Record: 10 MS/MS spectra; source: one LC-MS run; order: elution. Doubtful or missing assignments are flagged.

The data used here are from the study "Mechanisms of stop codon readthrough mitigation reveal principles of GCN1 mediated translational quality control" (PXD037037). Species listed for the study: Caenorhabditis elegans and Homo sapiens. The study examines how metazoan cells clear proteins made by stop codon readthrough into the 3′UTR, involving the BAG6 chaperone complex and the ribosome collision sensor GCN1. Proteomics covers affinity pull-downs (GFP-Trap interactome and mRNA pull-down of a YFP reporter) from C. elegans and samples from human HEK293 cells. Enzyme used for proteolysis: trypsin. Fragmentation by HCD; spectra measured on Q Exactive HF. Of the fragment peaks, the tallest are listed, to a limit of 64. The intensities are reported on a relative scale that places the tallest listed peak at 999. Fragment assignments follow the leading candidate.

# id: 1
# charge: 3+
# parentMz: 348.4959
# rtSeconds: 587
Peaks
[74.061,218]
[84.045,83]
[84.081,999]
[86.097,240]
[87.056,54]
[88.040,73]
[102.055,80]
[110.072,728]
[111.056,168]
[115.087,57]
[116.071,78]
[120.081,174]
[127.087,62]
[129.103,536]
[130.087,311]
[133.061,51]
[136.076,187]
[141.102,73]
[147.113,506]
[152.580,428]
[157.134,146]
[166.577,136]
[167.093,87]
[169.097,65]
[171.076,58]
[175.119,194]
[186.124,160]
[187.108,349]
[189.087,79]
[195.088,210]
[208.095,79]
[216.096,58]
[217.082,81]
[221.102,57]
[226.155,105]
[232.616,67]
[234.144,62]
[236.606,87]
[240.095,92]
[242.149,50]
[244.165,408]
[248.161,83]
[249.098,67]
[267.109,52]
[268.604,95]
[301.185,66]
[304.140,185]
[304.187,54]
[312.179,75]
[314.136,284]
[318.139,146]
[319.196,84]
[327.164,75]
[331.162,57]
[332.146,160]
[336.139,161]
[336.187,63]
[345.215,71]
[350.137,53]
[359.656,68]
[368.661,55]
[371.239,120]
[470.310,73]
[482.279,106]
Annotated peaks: 84.081 K-NH3 immonium, 110.072 H immonium, 129.103 y1-H2O, 147.113 y1, 244.165 y2, 130.087 y1-NH3, 314.136 b3-H2O, 74.061 y1 2+, 195.088 b2, 120.081 F immonium, 332.146 b3, 166.577 b3 2+, 226.155 y2-H2O, 167.093 a2, 345.215 y3, 350.137 b6 2+
Sequence: HGHM(+31.99)GFTPK (prob. 85%); alternatively other (prob. 15%)
Modified residues: dioxidation on M4

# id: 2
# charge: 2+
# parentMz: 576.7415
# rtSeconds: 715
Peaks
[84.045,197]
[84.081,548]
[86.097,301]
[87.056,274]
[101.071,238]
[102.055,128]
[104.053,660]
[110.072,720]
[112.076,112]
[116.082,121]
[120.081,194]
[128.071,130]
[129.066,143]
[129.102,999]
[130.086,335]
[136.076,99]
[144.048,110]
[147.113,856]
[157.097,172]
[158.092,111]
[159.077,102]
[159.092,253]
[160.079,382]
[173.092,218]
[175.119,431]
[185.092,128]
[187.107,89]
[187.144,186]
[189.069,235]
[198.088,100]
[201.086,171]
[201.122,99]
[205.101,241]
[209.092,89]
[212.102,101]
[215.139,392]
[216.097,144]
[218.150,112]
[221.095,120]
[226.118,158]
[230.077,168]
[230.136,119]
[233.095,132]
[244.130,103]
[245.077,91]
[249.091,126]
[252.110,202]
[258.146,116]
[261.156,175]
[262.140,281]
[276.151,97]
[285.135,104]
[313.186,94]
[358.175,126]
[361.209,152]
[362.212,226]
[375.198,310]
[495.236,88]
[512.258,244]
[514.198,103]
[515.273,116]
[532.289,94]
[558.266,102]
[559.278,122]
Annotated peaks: none made
Sequence: unidentified

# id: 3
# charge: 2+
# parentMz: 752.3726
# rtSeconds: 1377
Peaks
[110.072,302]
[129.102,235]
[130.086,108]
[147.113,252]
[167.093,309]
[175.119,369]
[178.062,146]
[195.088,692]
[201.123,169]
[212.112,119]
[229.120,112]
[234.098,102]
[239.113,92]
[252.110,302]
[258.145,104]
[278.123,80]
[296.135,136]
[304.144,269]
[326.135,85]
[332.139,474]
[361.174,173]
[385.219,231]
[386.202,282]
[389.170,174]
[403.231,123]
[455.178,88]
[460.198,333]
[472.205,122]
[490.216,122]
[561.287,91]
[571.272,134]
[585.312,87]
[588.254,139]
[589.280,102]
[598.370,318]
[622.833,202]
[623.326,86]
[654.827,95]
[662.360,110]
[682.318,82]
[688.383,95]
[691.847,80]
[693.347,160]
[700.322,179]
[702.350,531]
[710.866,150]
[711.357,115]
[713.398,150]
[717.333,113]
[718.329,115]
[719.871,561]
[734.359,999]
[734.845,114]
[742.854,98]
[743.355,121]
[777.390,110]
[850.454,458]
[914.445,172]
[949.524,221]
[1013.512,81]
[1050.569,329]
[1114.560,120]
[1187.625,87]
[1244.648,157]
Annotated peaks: 195.088 b2, 719.871 prec-CH4SO 2+, 850.454 y7-CH4SO, 175.119 y1, 1050.569 y9-CH4SO, 167.093 a2, 110.072 H immonium, 252.110 b3, 385.219 y3-NH3, 949.524 y8-CH4SO, 389.170 b4, 361.174 a4, 914.445 y7, 1244.648 y11-CH4SO, 296.135 int GHT, 571.272 b6-H2O, 472.205 b5-H2O, 490.216 b5, 743.355 prec-NH3 2+, 1114.560 y9, 777.390 y6, 662.360 y5, 234.098 b3-H2O, 589.280 b6, 742.854 prec-H2O 2+, 654.827 y11 2+, 561.287 a6, 1187.625 y10-CH4SO, 1013.512 y8, 278.123 int GHT-H2O
Sequence: GHGHTVHDM(+15.99)INLR as its M+1 isotope (prob. 99%)
Modified residues: oxidation on M9

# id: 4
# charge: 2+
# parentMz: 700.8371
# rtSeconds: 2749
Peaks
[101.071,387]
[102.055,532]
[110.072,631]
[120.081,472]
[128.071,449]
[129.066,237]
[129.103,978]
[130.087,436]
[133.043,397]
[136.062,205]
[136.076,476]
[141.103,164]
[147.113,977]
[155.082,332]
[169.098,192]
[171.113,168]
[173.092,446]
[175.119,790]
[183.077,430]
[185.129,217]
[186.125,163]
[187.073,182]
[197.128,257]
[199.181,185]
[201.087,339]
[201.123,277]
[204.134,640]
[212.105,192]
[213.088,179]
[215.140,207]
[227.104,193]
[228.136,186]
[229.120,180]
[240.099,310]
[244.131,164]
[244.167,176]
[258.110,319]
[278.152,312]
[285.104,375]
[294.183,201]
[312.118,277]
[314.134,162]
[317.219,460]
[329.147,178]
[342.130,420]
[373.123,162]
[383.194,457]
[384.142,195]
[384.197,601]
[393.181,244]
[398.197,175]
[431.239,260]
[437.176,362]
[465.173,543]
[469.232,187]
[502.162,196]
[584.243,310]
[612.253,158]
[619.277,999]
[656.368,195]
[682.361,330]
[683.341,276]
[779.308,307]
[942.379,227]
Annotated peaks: none made
Sequence: no peptide assigned

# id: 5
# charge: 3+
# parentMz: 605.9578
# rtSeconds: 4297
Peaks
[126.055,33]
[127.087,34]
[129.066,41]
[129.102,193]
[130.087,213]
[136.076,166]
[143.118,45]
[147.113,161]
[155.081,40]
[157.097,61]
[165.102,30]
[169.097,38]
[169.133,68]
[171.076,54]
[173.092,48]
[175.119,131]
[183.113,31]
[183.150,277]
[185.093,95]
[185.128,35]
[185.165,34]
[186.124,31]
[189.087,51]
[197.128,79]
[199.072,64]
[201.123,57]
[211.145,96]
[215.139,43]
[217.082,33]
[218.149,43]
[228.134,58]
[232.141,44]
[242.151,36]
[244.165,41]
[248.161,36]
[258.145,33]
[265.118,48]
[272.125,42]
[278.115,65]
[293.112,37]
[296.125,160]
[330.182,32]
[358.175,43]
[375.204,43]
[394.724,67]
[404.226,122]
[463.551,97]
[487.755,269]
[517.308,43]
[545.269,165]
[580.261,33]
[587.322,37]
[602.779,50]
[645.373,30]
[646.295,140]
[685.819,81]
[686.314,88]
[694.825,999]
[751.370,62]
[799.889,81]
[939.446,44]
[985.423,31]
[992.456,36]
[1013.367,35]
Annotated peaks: 694.825 y13 2+, 183.150 int PL-CO, 487.755 y9 2+, 545.269 y10 2+, 296.125 b3-H2O, 646.295 y12 2+, 175.119 y1, 404.226 y4, 211.145 int PL, 185.093 int SP, 686.314 y13-NH3 2+, 685.819 y13-H2O 2+, 799.889 y15 2+, 394.724 y7 2+, 199.072 b2-H2O, 751.370 y14 2+, 157.097 int SP-CO, 189.087 a2, 602.779 y11 2+, 173.092 int AT, 232.141 y2, 155.081 int AT-H2O, 217.082 b2
Sequence: ESPLPSDDGELRDATGR as its M+1 isotope (prob. 99%)
Modified residues: none

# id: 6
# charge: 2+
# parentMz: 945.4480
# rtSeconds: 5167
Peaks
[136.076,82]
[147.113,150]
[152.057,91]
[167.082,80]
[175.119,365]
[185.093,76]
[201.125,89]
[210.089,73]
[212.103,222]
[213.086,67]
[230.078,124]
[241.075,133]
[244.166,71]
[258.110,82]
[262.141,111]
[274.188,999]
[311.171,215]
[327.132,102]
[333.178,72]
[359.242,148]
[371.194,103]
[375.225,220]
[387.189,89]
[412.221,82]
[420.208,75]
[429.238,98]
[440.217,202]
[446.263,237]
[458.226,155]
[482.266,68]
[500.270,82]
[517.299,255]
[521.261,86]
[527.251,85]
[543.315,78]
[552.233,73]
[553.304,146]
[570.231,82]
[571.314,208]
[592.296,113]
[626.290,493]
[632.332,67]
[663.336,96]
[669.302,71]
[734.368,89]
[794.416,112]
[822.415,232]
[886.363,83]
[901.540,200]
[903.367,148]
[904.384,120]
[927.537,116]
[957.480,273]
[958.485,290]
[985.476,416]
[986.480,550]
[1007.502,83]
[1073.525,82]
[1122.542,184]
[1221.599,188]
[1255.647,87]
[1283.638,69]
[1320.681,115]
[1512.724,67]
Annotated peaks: 1221.599 y13, 1122.542 y12, 147.113 y1, 241.075 b2, 1320.681 y14, 592.296 y6, 663.336 y7, 734.368 y8, 521.261 y5, 1007.502 y11, 570.231 b5, 420.208 y4, 552.233 b5-H2O, 333.178 y3, 669.302 b6
Sequence: CHDTLVVDTATAAATSGEK (prob. 99%)
Modified residues: none

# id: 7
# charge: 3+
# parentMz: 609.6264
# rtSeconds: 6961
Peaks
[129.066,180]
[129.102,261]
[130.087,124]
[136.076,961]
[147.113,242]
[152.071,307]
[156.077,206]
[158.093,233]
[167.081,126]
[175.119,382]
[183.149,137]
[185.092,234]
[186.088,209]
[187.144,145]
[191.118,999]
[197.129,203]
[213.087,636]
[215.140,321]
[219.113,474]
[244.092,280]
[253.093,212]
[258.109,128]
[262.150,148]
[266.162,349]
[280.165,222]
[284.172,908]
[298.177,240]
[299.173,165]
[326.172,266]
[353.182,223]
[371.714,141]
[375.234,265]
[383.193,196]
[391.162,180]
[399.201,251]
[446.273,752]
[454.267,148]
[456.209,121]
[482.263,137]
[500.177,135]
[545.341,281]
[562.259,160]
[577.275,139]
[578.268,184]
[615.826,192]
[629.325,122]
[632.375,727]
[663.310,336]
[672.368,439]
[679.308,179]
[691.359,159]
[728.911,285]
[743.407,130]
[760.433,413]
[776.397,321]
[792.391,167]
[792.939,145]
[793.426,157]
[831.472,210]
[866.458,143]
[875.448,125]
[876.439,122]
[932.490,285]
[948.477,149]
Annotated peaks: 191.118 a2, 136.076 Y immonium, 284.172 y2, 219.113 b2, 266.162 y2-H2O, 663.310 y5, 776.397 y6, 932.490 y8, 244.092 int AGD, 129.102 y1-H2O, 399.201 y3, 147.113 y1, 391.162 b4, 562.259 y4, 875.448 y7, 130.087 y1-NH3
Sequence: FAGDYP(+15.99)DLGVITYDHK (prob. 45%); alternatively other (prob. 55%)

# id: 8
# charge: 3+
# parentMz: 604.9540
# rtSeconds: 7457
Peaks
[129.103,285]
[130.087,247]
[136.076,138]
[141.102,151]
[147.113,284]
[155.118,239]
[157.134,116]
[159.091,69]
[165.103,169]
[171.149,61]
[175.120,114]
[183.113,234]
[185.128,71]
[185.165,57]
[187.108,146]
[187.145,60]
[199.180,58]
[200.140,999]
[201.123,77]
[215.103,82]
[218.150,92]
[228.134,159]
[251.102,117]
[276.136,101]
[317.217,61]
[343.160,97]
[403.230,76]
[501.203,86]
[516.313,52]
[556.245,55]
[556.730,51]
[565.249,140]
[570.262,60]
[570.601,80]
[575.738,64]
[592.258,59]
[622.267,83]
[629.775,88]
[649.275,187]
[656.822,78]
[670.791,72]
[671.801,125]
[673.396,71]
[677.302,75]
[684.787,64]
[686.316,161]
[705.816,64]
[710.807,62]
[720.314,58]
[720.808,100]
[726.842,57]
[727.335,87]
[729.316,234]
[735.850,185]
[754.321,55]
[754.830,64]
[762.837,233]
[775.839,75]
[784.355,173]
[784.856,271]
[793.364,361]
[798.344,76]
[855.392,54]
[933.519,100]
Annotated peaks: 200.140 a2, 793.364 y14 2+, 784.856 y14-NH3 2+, 784.355 b14 2+, 228.134 b2, 565.249 b10 2+, 175.120 y1, 677.302 b12 2+, 775.839 b14-NH3 2+, 726.842 b13 2+, 556.245 b10-H2O 2+
Sequence: NLGRPDQNM(+15.99)SHSVDAR (prob. 20%); alternatively YGREDATM(+15.99)EDIVQAAK (prob. 10%); alternatively other (prob. 70%)

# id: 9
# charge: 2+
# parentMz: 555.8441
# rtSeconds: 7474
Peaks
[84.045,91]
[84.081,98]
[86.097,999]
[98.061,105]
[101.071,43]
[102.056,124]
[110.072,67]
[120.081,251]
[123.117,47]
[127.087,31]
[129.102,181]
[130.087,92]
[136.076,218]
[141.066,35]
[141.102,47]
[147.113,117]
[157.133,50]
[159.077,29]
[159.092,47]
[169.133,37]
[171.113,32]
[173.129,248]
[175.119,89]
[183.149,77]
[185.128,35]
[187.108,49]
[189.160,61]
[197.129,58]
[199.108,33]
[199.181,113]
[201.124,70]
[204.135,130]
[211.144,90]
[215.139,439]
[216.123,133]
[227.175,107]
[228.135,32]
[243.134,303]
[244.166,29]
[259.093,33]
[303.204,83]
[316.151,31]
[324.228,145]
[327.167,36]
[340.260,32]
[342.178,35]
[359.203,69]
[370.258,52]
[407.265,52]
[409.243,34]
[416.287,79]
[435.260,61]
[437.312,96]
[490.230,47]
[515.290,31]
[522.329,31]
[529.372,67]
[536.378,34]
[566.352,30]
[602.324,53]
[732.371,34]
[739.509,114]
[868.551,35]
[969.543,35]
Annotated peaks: 86.097 L/I immonium, 215.139 a2, 243.134 b2, 129.102 y1-H2O, 324.228 int PLL, 204.135 y2, 102.056 E immonium, 147.113 y1, 739.509 y7, 199.181 int LL-CO, 227.175 int LL, 84.081 K-NH3 immonium, 437.312 int PLLL, 130.087 y1-NH3, 84.045 E-H2O immonium, 211.144 int PL, 303.204 y3, 416.287 y4, 183.149 int PL-CO, 529.372 y5, 370.258 y7 2+, 187.108 y2-NH3, 868.551 y8, 536.378 int PLLLV, 259.093 int Q(+0.98)E, 340.260 int LLL
Sequence: LQ(+0.98)EPLLLVGK (prob. 99%)
Modified residues: deamidation on Q2

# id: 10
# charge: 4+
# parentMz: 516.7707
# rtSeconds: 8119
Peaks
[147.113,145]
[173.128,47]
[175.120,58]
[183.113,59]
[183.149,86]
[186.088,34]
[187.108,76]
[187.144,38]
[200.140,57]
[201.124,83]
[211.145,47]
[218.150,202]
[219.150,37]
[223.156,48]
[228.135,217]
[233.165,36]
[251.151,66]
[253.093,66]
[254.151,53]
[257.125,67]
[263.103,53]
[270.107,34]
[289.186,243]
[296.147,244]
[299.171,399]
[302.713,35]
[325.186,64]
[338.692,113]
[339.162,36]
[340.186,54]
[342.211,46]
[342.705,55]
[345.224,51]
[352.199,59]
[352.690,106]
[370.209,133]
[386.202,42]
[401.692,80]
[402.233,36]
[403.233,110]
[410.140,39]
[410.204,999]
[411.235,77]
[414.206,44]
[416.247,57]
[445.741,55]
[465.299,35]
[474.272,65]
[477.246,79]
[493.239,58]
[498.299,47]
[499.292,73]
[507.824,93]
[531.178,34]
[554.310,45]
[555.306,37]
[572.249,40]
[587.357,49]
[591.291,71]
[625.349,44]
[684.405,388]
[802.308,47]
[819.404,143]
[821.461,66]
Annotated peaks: 684.405 y6, 411.235 y7 2+, 821.461 y7, 474.272 y4, 175.120 y1, 342.705 y6 2+, 345.224 y3, 587.357 y5, 802.308 b7, 402.233 y7-H2O 2+
Sequence: GDVDHYDLLTLHPIEIGR as its M+1 isotope (prob. 90%)
Modified residues: none